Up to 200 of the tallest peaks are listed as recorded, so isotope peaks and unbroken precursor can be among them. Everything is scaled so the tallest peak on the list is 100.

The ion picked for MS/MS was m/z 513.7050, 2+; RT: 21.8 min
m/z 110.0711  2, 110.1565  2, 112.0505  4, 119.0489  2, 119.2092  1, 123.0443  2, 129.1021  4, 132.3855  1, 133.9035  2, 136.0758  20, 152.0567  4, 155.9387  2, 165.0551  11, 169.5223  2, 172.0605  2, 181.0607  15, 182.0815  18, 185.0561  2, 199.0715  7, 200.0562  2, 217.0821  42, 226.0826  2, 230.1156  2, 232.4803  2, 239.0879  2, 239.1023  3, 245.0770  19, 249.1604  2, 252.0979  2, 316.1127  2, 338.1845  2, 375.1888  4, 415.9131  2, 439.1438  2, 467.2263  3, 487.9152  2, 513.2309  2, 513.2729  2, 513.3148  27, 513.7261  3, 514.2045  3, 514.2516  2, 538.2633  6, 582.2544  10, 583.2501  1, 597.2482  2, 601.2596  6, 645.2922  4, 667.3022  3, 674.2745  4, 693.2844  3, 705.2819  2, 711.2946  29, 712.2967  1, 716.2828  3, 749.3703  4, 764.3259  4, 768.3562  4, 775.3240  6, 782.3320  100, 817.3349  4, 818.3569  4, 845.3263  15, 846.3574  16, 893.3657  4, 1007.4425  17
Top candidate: DEAERDEY
Match probability: 99%
Explained intensity: 57%
Backbone bonds with an ion: 6 of 7
Protein's organism: Homo sapiens
Neutral mass: 1025.395 Da
Residues whose order the peaks leave open: D1-E2
Fragment annotation: imm(Y) = 136.08, y1 = 182.08, a2 = 217.08, b2 = 245.08, b3 = 316.11, y4 = 582.25, b5-H2O = 583.25, b5 = 601.26, y5-H2O = 693.28, y5 = 711.29, y5 iso1 = 712.30, b6 = 716.28, y6-H2O = 764.33, y6 = 782.33, a7 = 817.33, b7 = 845.33, y7-H2O = 893.37

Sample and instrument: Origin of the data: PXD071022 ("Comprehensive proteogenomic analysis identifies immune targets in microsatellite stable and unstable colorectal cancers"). The sample was prepared from Homo sapiens. Sample conditions: material: primary tumor tissue (large intestine); clinical group: colorectal adenocarcinoma; extract: HLA class I peptides (W6/32 immunoprecipitation). Enzyme field: none; sample not digested. These spectra were measured on Orbitrap Ascend.